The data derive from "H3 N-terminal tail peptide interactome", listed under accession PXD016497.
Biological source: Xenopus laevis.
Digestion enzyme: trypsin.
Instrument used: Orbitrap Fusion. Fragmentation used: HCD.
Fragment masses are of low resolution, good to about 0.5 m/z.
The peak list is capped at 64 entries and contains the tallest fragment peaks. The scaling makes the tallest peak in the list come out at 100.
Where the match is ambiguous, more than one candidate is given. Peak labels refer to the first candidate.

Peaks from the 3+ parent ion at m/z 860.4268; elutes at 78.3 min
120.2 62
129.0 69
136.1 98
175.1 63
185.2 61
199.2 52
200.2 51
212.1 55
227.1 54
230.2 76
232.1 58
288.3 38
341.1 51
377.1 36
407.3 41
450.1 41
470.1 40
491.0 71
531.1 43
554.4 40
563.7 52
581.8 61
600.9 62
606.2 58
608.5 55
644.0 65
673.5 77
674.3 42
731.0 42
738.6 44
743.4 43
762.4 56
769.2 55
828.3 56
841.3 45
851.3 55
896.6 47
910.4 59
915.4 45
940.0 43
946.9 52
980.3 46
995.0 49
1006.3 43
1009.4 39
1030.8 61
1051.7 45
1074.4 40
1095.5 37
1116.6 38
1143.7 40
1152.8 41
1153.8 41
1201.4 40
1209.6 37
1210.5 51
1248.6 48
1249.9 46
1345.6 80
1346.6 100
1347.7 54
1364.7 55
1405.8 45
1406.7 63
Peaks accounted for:
mz,ion
175.1,y1 +R
288.3,y2 +I
762.4,y6
1248.6,y10
1345.6,y11 +P
673.5,y11 2+
851.3,y14 2+ +KDI
995.0,y16 2+ +TW
1030.8,y17 2+ +A
407.3,b3 +QMF
1006.3,b8
1009.4,b17 2+
232.1,a2
120.2,immonium F
Possible peptides: {"QMFLATWKDIPNENEAQFQIR": "confident, 99%"}
Molecular formula: C116H175N31O34S
Calculated monoisotopic mass: 2578.2638 Da
Matched intensity: 23%
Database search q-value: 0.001
Source protein: AP complex subunit beta (ap1b1.L, A0A1L8I0E8)
Residues: 844-864
Protein's organism: Xenopus laevis
Residues whose order the peaks leave open: Q1-F3, T6-W7, D9-I10, N12-E15, A16-Q17, F18-Q19